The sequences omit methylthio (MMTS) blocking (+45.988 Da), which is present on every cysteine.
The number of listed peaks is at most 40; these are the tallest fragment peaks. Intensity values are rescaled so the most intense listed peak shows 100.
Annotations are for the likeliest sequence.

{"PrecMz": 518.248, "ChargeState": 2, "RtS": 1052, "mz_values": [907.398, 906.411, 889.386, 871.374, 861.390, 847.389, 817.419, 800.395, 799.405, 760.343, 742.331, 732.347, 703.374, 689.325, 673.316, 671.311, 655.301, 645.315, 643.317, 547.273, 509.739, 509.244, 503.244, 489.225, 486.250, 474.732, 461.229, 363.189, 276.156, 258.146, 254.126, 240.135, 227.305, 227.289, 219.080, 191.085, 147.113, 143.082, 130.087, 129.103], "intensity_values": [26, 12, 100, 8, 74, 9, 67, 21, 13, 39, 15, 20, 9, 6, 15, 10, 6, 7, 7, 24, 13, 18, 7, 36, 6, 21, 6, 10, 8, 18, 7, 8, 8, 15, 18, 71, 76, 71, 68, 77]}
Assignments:
  129.103 y1-H2O
  130.087 y1-NH3
  147.113 y1
  191.085 a2
  219.080 b2
  258.146 y2-H2O
  276.156 y2
  363.189 y3
  461.229 a4
  474.732 y8++
  489.225 b4
  509.244 prec-H2O++
  509.739 prec-NH3++
  547.273 y5
  645.315 a6
  655.301 b6-H2O
  673.316 b6
  703.374 y6
  732.347 a7
  742.331 b7-H2O
  760.343 b7
  799.405 y7-H2O
  800.395 y7-NH3
  817.419 y7
  861.390 a8
  871.374 b8-H2O
  889.386 b8
Candidate: SMNRPSSEK
Posterior probability: 99%
Elemental formula: C40H70N14O16S | Monoisotopic mass: 1034.4815 Da | Share of listed intensity explained: 82% | Backbone bonds with an ion: 7 of 8 | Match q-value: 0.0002 | Neutral mass: 1034.481 Da | Residues whose order the peaks leave open: P5-S6

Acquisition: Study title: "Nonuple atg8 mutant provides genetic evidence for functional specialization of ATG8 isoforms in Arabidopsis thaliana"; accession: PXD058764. Biological source: Arabidopsis thaliana. Sample conditions: strain: Col-0; material: seedlings, 7-day-old; extract: streptavidin pull-down of biotinylated proteins, on-bead trypsin digest. Digest: trypsin. Which instrument and fragmentation? Orbitrap Exploris 480 and HCD.